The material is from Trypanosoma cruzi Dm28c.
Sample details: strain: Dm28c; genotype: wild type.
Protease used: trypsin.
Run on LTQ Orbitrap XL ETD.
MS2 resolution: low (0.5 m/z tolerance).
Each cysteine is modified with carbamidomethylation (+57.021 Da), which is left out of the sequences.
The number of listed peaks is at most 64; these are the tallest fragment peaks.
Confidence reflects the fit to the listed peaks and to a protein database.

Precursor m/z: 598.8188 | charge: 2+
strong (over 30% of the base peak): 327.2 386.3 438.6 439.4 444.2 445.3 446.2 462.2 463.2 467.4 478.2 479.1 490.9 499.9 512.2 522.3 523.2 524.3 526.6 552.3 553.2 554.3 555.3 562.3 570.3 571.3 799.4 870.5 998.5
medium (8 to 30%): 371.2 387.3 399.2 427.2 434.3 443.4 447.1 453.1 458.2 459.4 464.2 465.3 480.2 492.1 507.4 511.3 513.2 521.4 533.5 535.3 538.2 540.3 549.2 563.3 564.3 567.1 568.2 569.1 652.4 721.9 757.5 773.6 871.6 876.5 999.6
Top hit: VVQAFQYVDK
ID confidence: confident, 99%
Precursor error: -0.6 ppm
Bond coverage: 5 of 9
Protein: thioredoxin-dependent peroxiredoxin (TCDM_10705, V5ALW5)
Location: 291-300
Species: Trypanosoma cruzi
Annotation: 499.9 [y8++], 870.5 [y7+], 799.4 [y6+], 998.5 [y8+], 524.3 [y4+], 327.2 [b3+], 652.4 [y5+], 871.6 [y7+ iso1], 999.6 [y8+ iso1]